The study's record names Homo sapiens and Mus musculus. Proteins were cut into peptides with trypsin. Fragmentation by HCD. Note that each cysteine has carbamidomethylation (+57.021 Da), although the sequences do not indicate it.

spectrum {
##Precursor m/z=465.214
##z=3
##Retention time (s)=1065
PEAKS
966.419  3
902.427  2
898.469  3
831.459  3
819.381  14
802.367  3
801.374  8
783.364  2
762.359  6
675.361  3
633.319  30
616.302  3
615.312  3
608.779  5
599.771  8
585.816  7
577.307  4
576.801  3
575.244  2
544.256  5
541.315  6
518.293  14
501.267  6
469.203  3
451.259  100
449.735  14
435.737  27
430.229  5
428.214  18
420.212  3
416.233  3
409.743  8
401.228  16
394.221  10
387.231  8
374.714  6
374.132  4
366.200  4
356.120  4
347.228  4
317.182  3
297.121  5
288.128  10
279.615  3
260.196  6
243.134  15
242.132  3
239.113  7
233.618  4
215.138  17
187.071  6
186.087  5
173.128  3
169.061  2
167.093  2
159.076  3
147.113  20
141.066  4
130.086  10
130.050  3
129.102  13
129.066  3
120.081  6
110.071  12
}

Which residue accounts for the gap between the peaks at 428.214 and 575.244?
Observed 147.030, residue mass 147.035, matched to methionine (M) with oxidation.

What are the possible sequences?
LEGQM[+15.9949]GEDGNSIK
Probability correct: 99%

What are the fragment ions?
129.102 is y1-18, 130.086 is y1-17, 147.113 is y1, 215.138 is a2, 243.134 is b2, 260.196 is y2, 347.228 is y3, 374.132 is DGNS internal, 428.214 is b4, 501.267 is y5-17, 518.293 is y5, 575.244 is b5, 615.312 is y6-18, 633.319 is y6, 762.359 is y7, 801.374 is y8-18, 819.381 is y8, 966.419 is y9

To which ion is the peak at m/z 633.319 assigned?
At m/z 633.319 the ion is y6, which denotes the last 6 residues (DGNSIK), charge 1+.

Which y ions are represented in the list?
y1, y2, y3, y5, y6, y7, y8 and y9.

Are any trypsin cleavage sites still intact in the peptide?
Zero missed sites.